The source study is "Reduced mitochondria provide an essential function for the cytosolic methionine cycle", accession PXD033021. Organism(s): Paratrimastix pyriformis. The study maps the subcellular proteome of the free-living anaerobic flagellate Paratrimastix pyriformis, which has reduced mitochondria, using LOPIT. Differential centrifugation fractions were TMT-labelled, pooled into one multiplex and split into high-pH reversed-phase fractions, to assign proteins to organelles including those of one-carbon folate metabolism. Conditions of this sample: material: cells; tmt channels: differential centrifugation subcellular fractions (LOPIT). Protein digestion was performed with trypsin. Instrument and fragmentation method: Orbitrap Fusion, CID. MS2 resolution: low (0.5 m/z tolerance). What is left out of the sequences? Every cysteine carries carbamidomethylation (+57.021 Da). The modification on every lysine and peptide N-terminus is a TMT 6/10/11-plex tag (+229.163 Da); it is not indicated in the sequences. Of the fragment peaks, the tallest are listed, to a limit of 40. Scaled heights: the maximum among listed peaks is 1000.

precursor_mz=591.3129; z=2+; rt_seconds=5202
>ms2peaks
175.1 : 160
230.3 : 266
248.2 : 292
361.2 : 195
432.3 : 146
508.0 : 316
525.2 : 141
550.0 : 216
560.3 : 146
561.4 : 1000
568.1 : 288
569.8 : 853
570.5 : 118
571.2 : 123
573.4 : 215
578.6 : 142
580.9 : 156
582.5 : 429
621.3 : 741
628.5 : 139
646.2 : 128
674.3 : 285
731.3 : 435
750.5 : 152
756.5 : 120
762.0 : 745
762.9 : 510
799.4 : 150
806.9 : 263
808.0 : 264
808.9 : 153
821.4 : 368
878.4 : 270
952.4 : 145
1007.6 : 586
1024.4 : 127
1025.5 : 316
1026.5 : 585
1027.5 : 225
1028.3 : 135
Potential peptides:
1. MAEIGFER (almost certain, 99%)
Mods: only the fixed ones
Elemental formula: C49[13C]4H85N12[15N]O15S
Calculated monoisotopic mass: 1180.6113 Da
Precursor mass error: -0.1 ppm
Cleavages seen: 7 of 7
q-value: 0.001
Taxon: Paratrimastix pyriformis
Precursor neutral mass: 1180.611 Da
Stretches of unproven order: none
Peak annotations: y1 at 175.1; b1 at 361.2; b2 at 432.3; b3 at 561.4; parent-18(2+) at 582.5; y5 at 621.3; b4 at 674.3; b5 at 731.3; y6 at 750.5; y7 at 821.4; b6 at 878.4